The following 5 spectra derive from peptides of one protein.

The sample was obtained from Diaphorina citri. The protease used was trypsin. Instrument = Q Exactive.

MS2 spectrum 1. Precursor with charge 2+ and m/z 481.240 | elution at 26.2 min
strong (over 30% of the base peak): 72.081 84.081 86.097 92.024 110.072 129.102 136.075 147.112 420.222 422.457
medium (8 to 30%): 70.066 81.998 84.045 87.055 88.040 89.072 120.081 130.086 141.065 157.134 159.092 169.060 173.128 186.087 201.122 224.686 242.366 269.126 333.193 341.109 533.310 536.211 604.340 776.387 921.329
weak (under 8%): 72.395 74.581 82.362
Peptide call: ANGDALSWK
Certainty: 0.99
Marked peaks:
86.097: imm(L/I)
84.081: imm(K-NH3)
129.102: y1-H2O
147.112: y1
420.222: y3
159.092: imm(W)
169.060: b2-NH3
333.193: y2
604.340: y5
776.387: y7
186.087: b2
88.040: imm(D)
533.310: y4
130.086: y1-NH3
341.109: b4-NH3
87.055: imm(N)

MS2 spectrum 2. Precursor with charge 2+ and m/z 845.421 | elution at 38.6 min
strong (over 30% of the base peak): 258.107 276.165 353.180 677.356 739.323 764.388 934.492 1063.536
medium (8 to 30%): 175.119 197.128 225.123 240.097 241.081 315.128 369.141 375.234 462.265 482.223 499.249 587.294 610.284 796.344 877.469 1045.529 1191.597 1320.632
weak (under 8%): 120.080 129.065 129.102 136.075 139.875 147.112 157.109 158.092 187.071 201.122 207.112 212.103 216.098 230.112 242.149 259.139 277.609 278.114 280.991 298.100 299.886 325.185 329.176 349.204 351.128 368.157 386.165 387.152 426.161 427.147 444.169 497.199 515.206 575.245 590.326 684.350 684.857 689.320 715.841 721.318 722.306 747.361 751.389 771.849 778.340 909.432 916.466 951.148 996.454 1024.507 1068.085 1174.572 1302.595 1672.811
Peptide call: QLQEQEGLSSQSVTR
Certainty: 0.99
Marked peaks:
934.492: y9
764.388: y7
353.180: b3-NH3
1063.536: y10
258.107: internal-QE
677.356: y6
739.323: b6-NH3
276.165: y2
482.223: b4-NH3
462.265: y4
1191.597: y11
610.284: b5-NH3
877.469: y8
796.344: b7-NH3
315.128: internal-QEG
240.097: internal-QE-H2O
1320.632: y12
369.141: internal-EQE-H2O
375.234: y3
175.119: y1
225.123: b2-NH3
1045.529: y10-H2O
499.249: b4
587.294: y11-H2O++
590.326: y5
386.165: internal-QEQ
368.157: internal-QEQ-H2O
1174.572: y11-NH3
715.841: y13-H2O++
444.169: internal-EQEG
747.361: y7-NH3
387.152: internal-EQE
242.149: b2
996.454: b9-NH3
909.432: b8-NH3
230.112: internal-QE-CO
259.139: y2-NH3
515.206: internal-QEQE
216.098: internal-SQ
187.071: internal-EG
201.122: internal-LS
158.092: y1-NH3
157.109: y1-H2O

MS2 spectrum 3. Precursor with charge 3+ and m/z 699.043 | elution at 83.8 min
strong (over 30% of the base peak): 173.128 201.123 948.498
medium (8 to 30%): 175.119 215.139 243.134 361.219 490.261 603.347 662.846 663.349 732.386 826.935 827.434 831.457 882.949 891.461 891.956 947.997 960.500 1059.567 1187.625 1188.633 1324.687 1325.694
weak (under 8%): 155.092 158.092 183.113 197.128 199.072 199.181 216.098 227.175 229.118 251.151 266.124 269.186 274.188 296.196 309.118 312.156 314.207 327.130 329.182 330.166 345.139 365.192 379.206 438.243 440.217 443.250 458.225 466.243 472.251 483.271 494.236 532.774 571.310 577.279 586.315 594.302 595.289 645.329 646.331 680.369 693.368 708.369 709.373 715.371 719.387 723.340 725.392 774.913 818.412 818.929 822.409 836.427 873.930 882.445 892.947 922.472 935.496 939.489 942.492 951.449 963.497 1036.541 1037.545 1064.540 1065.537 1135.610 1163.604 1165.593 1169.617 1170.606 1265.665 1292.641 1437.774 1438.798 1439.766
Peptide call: SLLESQLHQVEVELESVR
Certainty: 0.99
Marked peaks:
173.128: a2
201.123: b2
948.498: y16++ 13C
960.500: y8
1059.567: y9
1188.633: y10 13C
1187.625: y10
947.997: y16++
603.347: y5
732.386: y6
663.349: y11++ 13C
831.457: y7
662.846: y11++
1325.694: y11 13C
361.219: y3
243.134: internal-LE
1324.687: y11
490.261: y4
882.949: y15-NH3++
826.935: y14++
215.139: internal-LE-CO
175.119: y1
891.461: y15++
314.207: b3
216.098: internal-SQ
266.124: internal-HQ
939.489: y16-NH3++
882.445: y15-H2O++
251.151: internal-LH
1170.606: y10-NH3
327.130: internal-ESQ-H2O
379.206: internal-QLH
458.225: internal-LESQ
818.412: y14-NH3++
466.243: internal-SQLH
719.387: y12++
330.166: internal-LES
312.156: internal-LES-H2O
199.181: internal-LL-CO
345.139: internal-ESQ
1169.617: y10-H2O
1437.774: y12
229.118: internal-VE
942.492: y8-H2O
693.368: prec-NH3+++
443.250: b4
183.113: b2-H2O
494.236: internal-HQVE
329.182: internal-SQL
1135.610: b10
274.188: y2
472.251: y4-H2O
158.092: y1-NH3
586.315: y5-NH3
296.196: b3-H2O
1037.545: b9 13C
227.175: internal-LL
1036.541: b9
365.192: internal-HQV

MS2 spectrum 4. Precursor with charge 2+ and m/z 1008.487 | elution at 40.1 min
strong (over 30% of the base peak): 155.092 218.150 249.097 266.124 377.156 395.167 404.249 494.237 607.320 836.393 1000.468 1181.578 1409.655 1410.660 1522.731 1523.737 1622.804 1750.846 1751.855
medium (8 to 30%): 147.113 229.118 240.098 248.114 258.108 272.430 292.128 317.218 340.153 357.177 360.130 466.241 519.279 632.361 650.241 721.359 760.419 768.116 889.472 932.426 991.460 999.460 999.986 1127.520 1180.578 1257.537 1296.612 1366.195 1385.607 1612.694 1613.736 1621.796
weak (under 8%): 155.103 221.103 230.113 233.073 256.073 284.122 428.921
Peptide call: HQEVINDYQEQLDSVAK
Certainty: 0.99
Marked peaks:
266.124: b2
494.237: b4
395.167: b3
249.097: b2-NH3
404.249: y4
218.150: y2
1751.855: y15 13C
836.393: b7
377.156: b3-H2O
1410.660: y12 13C
1523.737: y13 13C
607.320: b5
1409.655: y12
1750.846: y15
1181.578: y10 13C
1522.731: y13
999.460: b8
1180.578: y10
147.113: y1
999.986: prec-NH3++
258.108: internal-QE
357.177: internal-QEV
466.241: a4
519.279: y5
721.359: b6
248.114: b2-H2O
240.098: internal-QE-H2O
1621.796: y14
632.361: y6
1127.520: b9
889.472: y8
760.419: y7
229.118: internal-EV
317.218: y3
292.128: internal-YQ
230.113: internal-QE-CO

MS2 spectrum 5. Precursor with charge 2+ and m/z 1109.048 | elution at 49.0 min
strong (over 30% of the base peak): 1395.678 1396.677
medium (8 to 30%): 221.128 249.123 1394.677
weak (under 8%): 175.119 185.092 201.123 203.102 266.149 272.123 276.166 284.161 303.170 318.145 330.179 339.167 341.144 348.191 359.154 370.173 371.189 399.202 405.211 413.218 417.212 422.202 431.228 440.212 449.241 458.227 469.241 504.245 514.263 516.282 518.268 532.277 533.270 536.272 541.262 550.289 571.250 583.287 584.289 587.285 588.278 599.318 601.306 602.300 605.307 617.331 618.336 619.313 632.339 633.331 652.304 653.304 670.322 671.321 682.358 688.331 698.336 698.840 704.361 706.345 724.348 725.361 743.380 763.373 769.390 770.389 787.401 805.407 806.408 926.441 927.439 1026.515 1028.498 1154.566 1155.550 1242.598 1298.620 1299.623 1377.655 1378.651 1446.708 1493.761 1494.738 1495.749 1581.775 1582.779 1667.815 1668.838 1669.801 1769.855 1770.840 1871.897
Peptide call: TFVTTSSVPGSQVYMVQETR
Certainty: 0.99
Marked peaks:
1394.677: y12
249.123: b2
221.128: a2
533.270: y4
348.191: b3
276.166: y2
449.241: b4
632.339: y5
532.277: b5-H2O
431.228: b4-H2O
458.227: internal-VQET
330.179: b3-H2O
706.345: b7-H2O
763.373: y6
175.119: y1
926.441: y7
405.211: y3
550.289: b5
619.313: b6-H2O
805.407: b8-H2O
469.241: internal-PGSQV
1377.655: y12-NH3
359.154: internal-QET
341.144: internal-QET-H2O
370.173: internal-PGSQ
1493.761: y13
266.149: internal-SVP-H2O
284.161: internal-SVP
724.348: b7
1667.815: y15

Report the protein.
Paramyosin, long form (LOC103508718, A0A3Q0IRX6).

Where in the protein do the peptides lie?
ANGDALSWK (155-163), SLLESQLHQVEVELESVR (625-642), HQEVINDYQEQLDSVAK (725-741), QLQEQEGLSSQSVTR (1281-1295), TFVTTSSVPGSQVYMVQETR (1326-1345).

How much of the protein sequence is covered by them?
79/1349 residues (6%).